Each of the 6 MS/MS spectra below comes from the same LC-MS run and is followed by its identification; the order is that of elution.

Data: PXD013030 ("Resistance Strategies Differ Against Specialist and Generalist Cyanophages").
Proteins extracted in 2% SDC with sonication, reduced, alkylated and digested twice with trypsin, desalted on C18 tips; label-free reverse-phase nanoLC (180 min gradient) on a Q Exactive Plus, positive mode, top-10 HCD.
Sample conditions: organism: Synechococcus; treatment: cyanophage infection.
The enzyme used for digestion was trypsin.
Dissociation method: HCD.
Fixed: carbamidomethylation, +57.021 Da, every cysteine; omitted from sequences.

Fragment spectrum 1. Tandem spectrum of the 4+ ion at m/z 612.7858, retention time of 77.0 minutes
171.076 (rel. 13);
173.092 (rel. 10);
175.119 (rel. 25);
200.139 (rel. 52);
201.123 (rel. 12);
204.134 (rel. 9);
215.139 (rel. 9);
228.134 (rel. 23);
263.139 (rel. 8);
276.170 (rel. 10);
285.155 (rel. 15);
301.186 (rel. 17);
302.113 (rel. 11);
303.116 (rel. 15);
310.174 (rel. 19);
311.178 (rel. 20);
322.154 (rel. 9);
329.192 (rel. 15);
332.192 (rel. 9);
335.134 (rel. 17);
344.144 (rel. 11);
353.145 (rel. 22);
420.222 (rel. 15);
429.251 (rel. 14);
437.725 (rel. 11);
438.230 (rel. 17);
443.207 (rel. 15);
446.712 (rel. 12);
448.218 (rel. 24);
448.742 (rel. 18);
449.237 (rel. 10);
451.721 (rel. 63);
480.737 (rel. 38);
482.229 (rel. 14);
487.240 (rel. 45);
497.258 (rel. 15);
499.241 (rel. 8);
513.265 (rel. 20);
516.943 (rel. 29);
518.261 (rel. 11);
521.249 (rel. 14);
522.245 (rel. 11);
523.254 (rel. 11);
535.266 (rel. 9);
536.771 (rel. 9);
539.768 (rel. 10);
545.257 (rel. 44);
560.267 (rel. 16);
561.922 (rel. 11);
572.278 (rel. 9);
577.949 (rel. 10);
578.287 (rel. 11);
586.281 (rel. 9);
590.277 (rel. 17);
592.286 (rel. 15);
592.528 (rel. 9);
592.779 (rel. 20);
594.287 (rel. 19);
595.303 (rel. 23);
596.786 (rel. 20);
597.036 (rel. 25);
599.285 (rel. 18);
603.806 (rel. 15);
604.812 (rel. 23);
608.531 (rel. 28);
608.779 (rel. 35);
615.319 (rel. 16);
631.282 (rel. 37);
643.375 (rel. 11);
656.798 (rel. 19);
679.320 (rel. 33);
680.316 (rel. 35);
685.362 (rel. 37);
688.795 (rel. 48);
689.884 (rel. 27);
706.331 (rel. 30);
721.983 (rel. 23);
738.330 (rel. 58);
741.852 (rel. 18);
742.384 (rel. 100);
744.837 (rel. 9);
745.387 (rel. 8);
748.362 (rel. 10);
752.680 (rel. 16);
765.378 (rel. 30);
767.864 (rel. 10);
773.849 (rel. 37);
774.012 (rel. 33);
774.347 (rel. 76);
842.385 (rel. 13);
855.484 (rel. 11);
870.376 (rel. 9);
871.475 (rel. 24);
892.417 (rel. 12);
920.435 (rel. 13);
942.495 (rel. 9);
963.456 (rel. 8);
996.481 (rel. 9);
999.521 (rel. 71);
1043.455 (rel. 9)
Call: KGVSYTEHAVDGDEPGRDAM[Oxidation]AAR
Match confidence: confident, 99%
Peak identities:
774.35: y22^3+i
451.72: b8^2
738.33: y14^2
688.80: y13^2
487.24: b9^2
545.26: y10^2
480.74: y9^2
773.85: y15^2
631.28: y12^2
608.78: precursor-17^4+i
680.32: b13^2
774.01: y22^3
765.38: b7
706.33: y14-64^2
608.53: precursor-17^4
175.12: y1
597.04: precursor-64^4+i
721.98: y20^3
596.79: precursor-64^4
656.80: y13-64^2
594.29: b11^2
599.29: y12-64^2
448.74: y9-64^2
741.85: y15-64^2
443.21: b8-17^2
842.39: y16^2
518.26: b5-17
561.92: y16^3
744.84: b14^2
536.77: b10^2
535.27: y5

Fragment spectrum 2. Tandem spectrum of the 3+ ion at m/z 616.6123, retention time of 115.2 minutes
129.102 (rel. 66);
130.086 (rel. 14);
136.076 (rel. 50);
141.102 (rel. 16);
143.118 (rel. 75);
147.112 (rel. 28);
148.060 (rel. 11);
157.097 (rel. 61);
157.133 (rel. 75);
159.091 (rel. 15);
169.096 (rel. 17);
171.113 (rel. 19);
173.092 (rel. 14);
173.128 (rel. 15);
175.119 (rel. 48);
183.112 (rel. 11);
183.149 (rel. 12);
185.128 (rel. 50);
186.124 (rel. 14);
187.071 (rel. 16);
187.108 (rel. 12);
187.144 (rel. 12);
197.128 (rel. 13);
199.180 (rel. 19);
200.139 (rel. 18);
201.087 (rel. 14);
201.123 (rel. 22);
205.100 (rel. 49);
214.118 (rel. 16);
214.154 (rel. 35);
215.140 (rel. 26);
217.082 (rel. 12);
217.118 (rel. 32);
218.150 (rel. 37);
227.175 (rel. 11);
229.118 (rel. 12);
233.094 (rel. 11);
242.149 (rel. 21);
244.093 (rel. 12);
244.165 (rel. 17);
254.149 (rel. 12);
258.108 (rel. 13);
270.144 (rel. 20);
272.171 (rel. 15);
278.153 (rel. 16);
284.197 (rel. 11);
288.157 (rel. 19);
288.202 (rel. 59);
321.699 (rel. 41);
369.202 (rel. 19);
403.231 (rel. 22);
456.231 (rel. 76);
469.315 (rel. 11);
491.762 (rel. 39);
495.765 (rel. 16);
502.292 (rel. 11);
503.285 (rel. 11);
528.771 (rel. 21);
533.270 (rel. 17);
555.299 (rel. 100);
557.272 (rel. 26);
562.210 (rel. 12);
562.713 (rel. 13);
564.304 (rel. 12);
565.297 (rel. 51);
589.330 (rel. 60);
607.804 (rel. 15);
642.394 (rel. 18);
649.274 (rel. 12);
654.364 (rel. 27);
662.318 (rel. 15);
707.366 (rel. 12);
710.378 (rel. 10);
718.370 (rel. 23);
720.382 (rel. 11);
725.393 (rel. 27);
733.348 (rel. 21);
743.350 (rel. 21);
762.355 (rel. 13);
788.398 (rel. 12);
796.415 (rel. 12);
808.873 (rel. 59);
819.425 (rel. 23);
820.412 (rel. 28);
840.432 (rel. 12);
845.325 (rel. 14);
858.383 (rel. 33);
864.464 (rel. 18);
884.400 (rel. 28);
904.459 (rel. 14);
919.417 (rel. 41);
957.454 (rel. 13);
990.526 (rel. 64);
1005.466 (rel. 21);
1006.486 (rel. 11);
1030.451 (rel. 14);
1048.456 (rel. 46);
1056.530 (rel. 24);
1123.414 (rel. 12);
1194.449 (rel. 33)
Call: GFMHQEDYDAVVSGHR
Match confidence: probable, 90%
Peak identities:
555.30: y5
456.23: y4
136.08: Y immonium
175.12: y1
1194.45: b10
654.36: y6
369.20: y3
278.15: y5^2
845.33: b7
562.71: b9^2+i
562.21: b9^2
1123.41: b9
840.43: y8

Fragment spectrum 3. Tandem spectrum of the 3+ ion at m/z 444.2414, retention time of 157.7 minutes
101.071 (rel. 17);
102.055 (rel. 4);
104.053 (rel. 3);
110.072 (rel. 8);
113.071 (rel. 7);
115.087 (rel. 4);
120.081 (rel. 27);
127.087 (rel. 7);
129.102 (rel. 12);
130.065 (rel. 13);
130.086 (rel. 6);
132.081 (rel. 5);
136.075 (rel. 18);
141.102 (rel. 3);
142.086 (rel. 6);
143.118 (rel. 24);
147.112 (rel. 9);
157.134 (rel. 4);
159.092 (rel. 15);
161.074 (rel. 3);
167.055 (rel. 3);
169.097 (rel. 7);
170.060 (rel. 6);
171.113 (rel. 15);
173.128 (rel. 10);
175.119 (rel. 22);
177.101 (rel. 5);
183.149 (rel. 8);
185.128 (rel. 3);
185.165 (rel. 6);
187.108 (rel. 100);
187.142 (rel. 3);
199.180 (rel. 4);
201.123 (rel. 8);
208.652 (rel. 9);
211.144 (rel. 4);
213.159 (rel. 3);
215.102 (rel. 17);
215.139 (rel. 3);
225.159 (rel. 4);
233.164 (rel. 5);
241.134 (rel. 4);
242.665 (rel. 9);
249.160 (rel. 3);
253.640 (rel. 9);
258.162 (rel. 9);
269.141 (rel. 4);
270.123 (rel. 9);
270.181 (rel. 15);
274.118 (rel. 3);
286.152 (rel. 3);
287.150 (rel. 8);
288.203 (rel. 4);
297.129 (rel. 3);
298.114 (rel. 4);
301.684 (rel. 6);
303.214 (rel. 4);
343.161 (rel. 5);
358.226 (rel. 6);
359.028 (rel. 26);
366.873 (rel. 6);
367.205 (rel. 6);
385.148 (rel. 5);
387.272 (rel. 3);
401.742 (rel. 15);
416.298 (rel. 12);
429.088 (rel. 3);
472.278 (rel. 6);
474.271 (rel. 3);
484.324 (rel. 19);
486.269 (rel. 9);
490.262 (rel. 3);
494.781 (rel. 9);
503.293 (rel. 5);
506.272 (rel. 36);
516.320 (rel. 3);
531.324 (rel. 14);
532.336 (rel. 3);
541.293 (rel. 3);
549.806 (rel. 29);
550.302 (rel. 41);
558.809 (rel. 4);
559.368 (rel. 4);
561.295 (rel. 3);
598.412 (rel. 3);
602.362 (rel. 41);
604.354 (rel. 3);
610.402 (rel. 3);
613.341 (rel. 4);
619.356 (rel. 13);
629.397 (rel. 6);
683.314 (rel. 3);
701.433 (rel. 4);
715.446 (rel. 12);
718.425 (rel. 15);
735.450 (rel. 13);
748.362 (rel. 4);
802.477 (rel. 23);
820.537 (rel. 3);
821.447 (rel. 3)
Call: DVQWSLADLKR
Match confidence: confident, 99%
Peak identities:
187.11: a2
550.30: y9-17^2
602.36: y5
549.81: y9-18^2
802.48: y7
175.12: y1
215.10: b2
101.07: Q immonium
159.09: W immonium
401.74: y7^2
531.32: y4
715.45: y6
416.30: y3
173.13: internal SL-28
494.78: y8^2
486.27: y8-17^2
208.65: y3^2
201.12: internal SL
301.68: y5^2
358.23: y6^2
343.16: b3
303.21: y2
157.13: internal LA-28
558.81: y9^2
274.12: internal WS
185.13: internal LA

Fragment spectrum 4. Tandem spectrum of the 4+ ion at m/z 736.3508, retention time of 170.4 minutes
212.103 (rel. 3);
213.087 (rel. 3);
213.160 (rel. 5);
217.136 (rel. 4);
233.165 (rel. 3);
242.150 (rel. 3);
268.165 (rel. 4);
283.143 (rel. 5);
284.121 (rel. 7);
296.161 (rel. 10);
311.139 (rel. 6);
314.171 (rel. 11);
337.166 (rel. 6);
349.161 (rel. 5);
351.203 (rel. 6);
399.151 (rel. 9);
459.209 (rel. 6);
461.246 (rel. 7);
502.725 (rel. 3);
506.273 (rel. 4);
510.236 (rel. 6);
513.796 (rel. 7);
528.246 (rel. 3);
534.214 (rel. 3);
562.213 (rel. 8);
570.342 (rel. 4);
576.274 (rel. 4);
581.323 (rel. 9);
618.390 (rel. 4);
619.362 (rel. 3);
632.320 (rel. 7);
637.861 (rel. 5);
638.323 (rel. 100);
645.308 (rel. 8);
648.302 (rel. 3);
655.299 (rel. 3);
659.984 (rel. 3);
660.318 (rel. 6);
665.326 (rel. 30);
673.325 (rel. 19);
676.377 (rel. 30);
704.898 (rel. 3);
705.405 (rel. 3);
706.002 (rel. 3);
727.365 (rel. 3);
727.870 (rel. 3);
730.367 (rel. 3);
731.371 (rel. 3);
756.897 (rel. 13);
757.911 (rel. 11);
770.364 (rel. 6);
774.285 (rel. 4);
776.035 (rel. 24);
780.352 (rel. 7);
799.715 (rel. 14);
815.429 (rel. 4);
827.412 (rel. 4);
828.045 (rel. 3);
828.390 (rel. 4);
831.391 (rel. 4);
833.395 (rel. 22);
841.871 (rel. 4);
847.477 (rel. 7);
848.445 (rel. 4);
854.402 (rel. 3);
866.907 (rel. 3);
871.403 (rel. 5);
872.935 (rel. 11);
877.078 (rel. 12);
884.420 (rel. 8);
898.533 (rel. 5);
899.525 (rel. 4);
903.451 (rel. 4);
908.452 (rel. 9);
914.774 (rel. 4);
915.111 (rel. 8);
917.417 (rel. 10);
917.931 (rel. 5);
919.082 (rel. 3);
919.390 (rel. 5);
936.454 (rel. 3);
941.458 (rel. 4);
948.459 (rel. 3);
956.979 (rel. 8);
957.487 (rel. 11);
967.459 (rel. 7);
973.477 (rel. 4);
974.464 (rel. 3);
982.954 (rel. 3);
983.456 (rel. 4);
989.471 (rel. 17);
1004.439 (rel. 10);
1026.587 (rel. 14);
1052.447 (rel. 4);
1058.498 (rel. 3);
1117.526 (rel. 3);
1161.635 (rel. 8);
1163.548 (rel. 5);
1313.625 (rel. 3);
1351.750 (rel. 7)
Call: EALMTAPNHPWVFETTLSHDPGSNYK
Match confidence: confident, 99%
Peak identities:
665.33: y6
776.04: y20^3
833.40: y22^3
989.47: y17^2
799.72: y21^3
877.08: y23^3
314.17: b3
296.16: b3-18
917.42: y8
1004.44: y9
915.11: y24^3+i
780.35: y7
660.32: y12^2
459.21: y8^2
1163.55: y20^2
349.16: internal PNH
828.39: b8
914.77: y24^3
528.25: b5-18
1117.53: y10
502.73: y9^2
648.30: y6-17
854.40: b15-17^2
659.98: y17^3

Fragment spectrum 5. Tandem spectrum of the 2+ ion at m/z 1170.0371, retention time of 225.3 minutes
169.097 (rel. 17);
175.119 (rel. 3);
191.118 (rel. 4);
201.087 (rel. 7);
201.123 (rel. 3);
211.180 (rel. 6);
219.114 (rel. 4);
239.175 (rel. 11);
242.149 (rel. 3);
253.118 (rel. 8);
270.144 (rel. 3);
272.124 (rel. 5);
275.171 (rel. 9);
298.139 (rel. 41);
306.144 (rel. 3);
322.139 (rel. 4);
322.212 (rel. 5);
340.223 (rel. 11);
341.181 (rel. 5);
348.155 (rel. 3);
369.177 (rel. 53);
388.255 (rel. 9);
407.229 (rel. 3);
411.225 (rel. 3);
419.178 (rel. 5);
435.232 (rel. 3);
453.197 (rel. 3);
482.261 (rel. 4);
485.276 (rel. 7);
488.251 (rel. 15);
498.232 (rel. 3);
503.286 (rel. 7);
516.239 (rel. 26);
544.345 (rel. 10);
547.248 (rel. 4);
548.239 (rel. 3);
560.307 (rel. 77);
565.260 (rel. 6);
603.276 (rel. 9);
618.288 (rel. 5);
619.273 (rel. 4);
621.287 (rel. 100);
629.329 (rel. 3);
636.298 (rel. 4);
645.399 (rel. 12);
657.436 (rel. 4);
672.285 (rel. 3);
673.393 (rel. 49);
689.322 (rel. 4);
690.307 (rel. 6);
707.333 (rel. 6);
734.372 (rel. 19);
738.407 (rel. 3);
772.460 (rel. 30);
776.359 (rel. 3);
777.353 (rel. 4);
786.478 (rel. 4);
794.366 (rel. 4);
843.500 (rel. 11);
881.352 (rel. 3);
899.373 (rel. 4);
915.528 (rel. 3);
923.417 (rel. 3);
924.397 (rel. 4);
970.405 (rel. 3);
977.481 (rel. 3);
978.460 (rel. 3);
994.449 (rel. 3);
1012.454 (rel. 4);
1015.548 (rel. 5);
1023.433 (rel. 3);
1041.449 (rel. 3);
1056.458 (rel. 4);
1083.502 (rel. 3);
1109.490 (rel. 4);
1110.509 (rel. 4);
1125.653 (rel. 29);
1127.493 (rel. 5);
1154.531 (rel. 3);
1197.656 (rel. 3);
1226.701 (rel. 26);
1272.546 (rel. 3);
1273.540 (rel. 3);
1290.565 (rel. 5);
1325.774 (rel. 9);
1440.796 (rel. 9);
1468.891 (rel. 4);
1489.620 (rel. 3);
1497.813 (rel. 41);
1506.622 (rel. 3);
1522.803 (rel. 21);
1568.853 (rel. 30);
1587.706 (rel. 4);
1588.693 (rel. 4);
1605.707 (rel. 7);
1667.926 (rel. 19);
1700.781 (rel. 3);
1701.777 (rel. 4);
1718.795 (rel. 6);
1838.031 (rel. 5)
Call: SYSNLAASFDAYSEVIPAEAFS
Match confidence: confident, 99%
Peak identities:
621.29: y6
369.18: internal PAEA
298.14: internal PAE
734.37: y7
603.28: y6-18
253.12: y2
1605.71: b15
565.26: b5
690.31: b7-17
1718.80: b16
707.33: b7
618.29: b6-18
272.12: internal AEA
1290.57: b12
1127.49: b11
322.14: internal AYS
636.30: b6
1588.69: b15-17
1109.49: b11-18
1056.46: b10
794.37: b8
1587.71: b15-18
619.27: b6-17
689.32: b7-18
547.25: b5-18
924.40: b9-17
1701.78: b16-17
1273.54: b12-17
548.24: b5-17
923.42: b9-18
1700.78: b16-18
1272.55: b12-18
453.20: y4
776.36: b8-18
306.14: y3-18
1506.62: b14
348.16: internal EAF
411.23: internal IPAE
1489.62: b14-17

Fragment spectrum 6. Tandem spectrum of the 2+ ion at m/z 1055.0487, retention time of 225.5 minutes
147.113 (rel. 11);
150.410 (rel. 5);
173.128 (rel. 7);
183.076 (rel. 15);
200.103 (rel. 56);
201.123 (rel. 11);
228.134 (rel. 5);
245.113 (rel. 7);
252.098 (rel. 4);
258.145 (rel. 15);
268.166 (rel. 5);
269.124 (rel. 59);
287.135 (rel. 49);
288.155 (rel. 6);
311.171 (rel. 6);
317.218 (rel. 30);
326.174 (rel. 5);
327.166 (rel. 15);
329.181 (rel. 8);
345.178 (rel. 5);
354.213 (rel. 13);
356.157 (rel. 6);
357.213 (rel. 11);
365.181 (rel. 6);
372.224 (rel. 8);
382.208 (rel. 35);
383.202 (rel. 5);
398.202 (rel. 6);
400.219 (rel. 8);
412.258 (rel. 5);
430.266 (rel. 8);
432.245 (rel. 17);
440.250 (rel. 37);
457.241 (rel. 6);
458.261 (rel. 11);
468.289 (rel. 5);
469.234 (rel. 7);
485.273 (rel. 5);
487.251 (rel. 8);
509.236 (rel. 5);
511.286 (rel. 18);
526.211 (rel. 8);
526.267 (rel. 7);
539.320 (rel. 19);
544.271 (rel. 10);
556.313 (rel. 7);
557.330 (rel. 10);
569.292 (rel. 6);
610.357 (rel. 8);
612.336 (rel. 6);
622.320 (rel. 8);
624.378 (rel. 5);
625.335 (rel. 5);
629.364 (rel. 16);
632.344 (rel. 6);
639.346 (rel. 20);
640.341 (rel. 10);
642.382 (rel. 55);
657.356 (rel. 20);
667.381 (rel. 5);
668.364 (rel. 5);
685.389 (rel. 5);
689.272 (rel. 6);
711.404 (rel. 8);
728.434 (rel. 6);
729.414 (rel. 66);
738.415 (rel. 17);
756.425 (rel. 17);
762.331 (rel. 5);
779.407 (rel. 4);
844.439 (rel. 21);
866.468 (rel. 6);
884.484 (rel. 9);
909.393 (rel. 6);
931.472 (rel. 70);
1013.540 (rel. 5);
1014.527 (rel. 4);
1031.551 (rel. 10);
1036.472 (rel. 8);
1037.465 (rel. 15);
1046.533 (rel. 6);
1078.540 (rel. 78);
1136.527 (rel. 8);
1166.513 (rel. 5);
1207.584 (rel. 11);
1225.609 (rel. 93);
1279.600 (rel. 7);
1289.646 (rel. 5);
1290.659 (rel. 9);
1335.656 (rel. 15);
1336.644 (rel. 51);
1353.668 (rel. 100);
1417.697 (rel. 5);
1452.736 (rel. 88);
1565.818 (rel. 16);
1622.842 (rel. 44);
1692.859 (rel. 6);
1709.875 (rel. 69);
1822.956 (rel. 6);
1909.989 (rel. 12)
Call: AQSISGLVQFFSDSPLDGLK
Match confidence: confident, 99%
Peak identities:
1353.67: y12
1225.61: y11
1452.74: y13
1078.54: y10
931.47: y9
1709.88: y16
729.41: y7
269.12: b3-18
200.10: b2
642.38: y6
1336.64: y12-17
287.14: b3
1622.84: y15
382.21: b4-18
317.22: y3
844.44: y8
657.36: b7
639.35: b7-18
432.25: y4
738.42: b8-18
756.43: b8
1565.82: y14
629.36: a7
258.15: internal ISG
1335.66: y12-18
183.08: b2-17
1909.99: y18
147.11: y1
357.21: internal SGLV
201.12: internal SI
544.27: b6
1031.55: b10
884.48: b9
487.25: b5
329.18: internal QSI
372.22: a4
400.22: b4
711.40: y7-18
173.13: internal SI-28
1692.86: y16-17
866.47: b9-18
311.17: internal QSI-18
728.43: a8
288.16: internal SIS
1822.96: y17
1046.53: precursor-17^2
228.13: internal VQ
345.18: internal SISG
326.17: internal PLD
1013.54: b10-18
1014.53: b10-17